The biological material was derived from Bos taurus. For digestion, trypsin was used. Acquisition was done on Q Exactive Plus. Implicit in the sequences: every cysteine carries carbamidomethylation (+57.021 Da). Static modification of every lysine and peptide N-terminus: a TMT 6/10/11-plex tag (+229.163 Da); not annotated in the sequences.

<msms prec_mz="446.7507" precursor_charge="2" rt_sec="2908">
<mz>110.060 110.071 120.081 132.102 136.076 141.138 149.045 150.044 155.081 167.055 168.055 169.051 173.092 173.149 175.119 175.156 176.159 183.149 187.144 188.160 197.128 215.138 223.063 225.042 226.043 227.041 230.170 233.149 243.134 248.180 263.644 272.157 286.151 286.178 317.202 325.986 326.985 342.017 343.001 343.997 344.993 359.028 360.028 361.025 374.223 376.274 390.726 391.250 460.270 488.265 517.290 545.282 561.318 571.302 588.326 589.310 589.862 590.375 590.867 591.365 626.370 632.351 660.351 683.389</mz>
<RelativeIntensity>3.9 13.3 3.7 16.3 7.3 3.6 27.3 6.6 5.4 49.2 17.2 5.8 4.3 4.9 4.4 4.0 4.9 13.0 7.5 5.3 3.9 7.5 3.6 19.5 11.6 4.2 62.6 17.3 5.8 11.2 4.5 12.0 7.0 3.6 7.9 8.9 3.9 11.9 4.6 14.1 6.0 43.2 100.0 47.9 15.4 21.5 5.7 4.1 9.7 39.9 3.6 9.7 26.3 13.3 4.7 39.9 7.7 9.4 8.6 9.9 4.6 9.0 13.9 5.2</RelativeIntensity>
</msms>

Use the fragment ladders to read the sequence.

With m/z 446.7507 and charge 2+, the precursor has a neutral mass of 891.487 Da.

b fragments, read from the N-terminus, starting with one proton (1.007):
b1 317.202: +316.195 = S with the terminal +229.16
b2 374.223: +57.021 = G
b3 488.265: +114.042 = N
b4 589.310: +101.045 = T
b5 660.351: +71.041 = A
Whole peptide (MH+, less water) minus the last b ion: 214.13 = a gap consistent with L/I + T

Combined: SGNTA{214.13}. These steps give only the mass of each gap.

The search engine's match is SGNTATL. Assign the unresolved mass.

TL accounts for the 214.13 gap (calc. 214.132).
Whole peptide: calculated 891.486 Da, measured 891.487.

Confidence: confident, 98%
Peak identities:
y1 132.102
y2-H2O 215.138
whole tag 230.170
y2 233.149
y3-H2O 286.178
b1 317.202
b2 374.223
a3 460.270
b3 488.265
a4 561.318
b4-H2O 571.302
b4 589.310
a5 632.351
b5 660.351